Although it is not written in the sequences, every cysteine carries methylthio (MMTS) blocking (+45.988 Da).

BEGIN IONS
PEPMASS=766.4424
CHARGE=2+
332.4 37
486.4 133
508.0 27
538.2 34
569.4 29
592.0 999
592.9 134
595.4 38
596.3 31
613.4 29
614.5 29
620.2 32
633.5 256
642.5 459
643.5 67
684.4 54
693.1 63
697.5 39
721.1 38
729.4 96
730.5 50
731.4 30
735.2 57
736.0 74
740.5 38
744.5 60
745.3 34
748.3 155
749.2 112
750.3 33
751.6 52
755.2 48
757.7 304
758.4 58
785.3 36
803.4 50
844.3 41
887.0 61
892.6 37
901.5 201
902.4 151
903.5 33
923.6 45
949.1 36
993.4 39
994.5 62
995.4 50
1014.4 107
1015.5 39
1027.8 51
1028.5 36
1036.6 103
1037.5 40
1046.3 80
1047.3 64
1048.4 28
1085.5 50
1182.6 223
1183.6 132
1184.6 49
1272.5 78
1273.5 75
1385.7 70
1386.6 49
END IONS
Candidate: FTTPALGDKDLILK (99%)
Elemental formula: C71H118N16O21; Monoisotopic mass: 1530.8657 Da; Explained intensity: 62%; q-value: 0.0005; From protein: Apolipophorin (A0A7S5HGH5); Position in protein: 2242-2255; Neutral mass: 1530.870 Da
Fragment matches:
y4	486.4
y11^2	592.0
y12-H2O^2	633.5
y12^2	642.5
y6	729.4
y6 iso1	730.5
precursor-H2O^2	757.7
b8-H2O	785.3
b8	803.4
y7	844.3
y8	901.5
y9	1014.4
y9 iso1	1015.5
b10-H2O	1028.5
b10	1046.3
b10 iso1	1047.3
y10	1085.5
y11	1182.6
y11 iso1	1183.6
b12	1272.5
b12 iso1	1273.5
b13	1385.7
b13 iso1	1386.6

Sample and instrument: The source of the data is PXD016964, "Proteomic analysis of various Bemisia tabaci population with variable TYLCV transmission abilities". The origin of the sample is Bemisia tabaci. Recorded for this sample: material: whole adult insects; medium: cotton seedlings. Digest: trypsin. The instrument used was LTQ Orbitrap Velos. Fragment tolerance: 0.5 m/z.